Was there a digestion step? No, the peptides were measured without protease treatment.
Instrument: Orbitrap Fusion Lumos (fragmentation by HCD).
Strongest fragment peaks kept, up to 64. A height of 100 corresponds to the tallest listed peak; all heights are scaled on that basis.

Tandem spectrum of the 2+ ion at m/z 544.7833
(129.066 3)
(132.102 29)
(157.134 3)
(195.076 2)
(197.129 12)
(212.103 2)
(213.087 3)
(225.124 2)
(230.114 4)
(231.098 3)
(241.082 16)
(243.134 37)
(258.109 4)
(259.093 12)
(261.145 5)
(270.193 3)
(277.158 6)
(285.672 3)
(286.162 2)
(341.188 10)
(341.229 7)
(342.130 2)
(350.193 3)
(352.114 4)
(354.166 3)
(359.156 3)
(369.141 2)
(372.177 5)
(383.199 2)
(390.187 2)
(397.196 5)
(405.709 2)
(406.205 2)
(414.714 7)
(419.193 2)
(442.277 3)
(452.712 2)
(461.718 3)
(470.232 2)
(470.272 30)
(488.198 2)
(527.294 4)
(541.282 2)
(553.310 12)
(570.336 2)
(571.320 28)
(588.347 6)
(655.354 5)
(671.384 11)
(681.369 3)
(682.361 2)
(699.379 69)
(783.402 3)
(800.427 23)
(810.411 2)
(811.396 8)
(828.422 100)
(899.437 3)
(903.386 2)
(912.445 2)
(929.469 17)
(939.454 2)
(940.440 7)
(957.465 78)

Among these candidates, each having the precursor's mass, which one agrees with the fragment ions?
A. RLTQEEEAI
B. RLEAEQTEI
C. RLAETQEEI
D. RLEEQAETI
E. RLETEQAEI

C, i.e. RLAETQEEI. Matching b and y ions: 3 for A, 7 for B, 13 for C, 3 for D and 6 for E.

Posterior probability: 99%
Assignments: 132.102 -> y1, 212.103 -> int. TQ-18, 213.087 -> int. ET-18, 230.114 -> int. TQ, 231.098 -> int. ET, 241.082 -> int. EE-18, 243.134 -> y2-18, 258.109 -> int. QE, 259.093 -> int. EE, 261.145 -> y2, 270.193 -> b2, 277.158 -> b5-18^2+, 286.162 -> b5^2+, 341.188 -> b6-18^2+, 341.229 -> b3, 350.193 -> b6^2+, 359.156 -> int. ETQ, 372.177 -> y3-18, 390.187 -> y3, 405.709 -> b7-18^2+, 406.205 -> b7-17^2+, 414.714 -> b7^2+, 442.277 -> a4, 470.232 -> b8-18^2+, 470.272 -> b4, 488.198 -> int. ETQE, 553.310 -> b5-18, 571.320 -> b5, 671.384 -> a6, 681.369 -> b6-18, 699.379 -> b6, 800.427 -> a7, 810.411 -> b7-18, 811.396 -> b7-17, 828.422 -> b7, 929.469 -> a8, 939.454 -> b8-18, 940.440 -> b8-17, 957.465 -> b8